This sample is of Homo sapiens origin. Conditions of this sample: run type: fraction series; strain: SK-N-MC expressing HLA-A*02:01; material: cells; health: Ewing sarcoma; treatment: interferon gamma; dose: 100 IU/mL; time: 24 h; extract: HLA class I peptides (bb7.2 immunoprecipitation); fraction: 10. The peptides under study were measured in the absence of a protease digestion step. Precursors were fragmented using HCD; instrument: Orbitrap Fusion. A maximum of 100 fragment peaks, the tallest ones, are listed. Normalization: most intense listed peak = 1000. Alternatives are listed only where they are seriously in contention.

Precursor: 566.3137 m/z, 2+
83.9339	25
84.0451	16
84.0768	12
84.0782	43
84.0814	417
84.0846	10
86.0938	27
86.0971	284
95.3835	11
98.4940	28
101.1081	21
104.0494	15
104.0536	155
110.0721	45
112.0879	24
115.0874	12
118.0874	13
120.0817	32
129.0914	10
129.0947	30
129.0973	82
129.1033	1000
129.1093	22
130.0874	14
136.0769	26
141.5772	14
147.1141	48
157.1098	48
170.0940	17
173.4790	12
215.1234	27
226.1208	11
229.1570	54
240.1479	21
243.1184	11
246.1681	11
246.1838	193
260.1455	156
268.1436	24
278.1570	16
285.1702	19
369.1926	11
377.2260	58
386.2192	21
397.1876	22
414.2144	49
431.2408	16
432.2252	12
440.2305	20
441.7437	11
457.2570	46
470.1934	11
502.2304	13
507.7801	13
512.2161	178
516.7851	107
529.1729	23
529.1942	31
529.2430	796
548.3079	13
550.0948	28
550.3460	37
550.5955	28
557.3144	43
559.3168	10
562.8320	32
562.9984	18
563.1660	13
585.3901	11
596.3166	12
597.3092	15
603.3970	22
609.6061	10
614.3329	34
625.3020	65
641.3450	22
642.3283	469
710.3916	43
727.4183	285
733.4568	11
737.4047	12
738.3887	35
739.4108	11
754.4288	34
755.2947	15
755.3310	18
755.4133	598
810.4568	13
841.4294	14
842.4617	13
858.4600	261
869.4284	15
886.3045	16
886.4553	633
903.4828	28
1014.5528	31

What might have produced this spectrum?
RQEDLIMKV
Match probability: 99%

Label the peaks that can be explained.
529.2430,b4
886.4553,b7
755.4133,b6
642.3283,b5
84.0814,K-NH3 immonium
727.4183,a6
86.0971,L/I immonium
858.4600,a7
246.1838,y2
512.2161,b4-NH3
260.1455,MK internal
104.0536,M immonium
625.3020,b5-NH3
377.2260,y3
229.1570,y2-NH3
414.2144,b3
557.3144,precursor-H2O++
738.3887,b6-NH3
614.3329,a5
1014.5528,b8
112.0879,R-NH3 immonium
268.1436,b2-NH3
603.3970,y5
397.1876,b3-NH3
386.2192,a3
101.1081,K immonium
285.1702,b2
84.0451,E-H2O immonium
869.4284,b7-NH3
507.7801,b8++
118.0874,y1
737.4047,b6-H2O

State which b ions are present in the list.
b2, b3, b4, b5, b6, b7 and b8.

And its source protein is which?
Transcription initiation factor TFIID subunit 7 (TAF7, Q15545), residues 301 to 309.

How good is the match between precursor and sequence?
Against the calculated m/z of 566.3132, the error is +0.9 ppm.